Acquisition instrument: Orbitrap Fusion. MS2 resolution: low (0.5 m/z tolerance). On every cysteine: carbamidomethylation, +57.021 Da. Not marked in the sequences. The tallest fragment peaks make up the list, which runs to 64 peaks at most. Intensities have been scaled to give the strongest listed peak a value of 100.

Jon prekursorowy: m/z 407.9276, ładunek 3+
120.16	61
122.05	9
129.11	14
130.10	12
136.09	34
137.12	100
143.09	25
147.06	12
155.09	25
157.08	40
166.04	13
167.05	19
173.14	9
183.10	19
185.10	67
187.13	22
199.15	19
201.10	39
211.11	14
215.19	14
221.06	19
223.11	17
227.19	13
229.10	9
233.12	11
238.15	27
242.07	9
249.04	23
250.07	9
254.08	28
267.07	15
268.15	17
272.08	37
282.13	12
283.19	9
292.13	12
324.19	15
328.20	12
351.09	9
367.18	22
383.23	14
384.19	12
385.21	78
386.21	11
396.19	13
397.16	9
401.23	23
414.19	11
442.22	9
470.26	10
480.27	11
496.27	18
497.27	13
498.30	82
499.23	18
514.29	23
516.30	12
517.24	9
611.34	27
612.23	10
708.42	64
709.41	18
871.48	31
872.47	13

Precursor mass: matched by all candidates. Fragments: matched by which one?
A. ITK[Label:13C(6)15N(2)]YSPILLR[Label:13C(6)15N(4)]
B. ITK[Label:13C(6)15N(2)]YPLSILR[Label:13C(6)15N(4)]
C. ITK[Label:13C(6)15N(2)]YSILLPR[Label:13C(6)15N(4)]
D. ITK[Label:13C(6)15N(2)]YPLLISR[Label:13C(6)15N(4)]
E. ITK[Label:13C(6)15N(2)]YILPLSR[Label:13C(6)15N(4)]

Selected: D, ITK[Label:13C(6)15N(2)]YPLLISR[Label:13C(6)15N(4)]. Matched ions (b and y): 6 for A, 9 for B, 8 for C, 12 for D and 10 for E.

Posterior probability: 0.99
Assignments: 136.09: immonium Y, 185.10: y1, 187.13: a2, 215.19: b2, 254.08: y2-H2O, 272.08: y2, 367.18: y3-H2O, 385.21: y3, 386.21: y3 isotope, 480.27: y4-H2O, 496.27: b4-H2O, 498.30: y4, 499.23: y4 isotope, 514.29: b4, 611.34: y5 or b5, 708.42: y6, 709.41: y6 isotope, 871.48: y7, 872.47: y7 isotope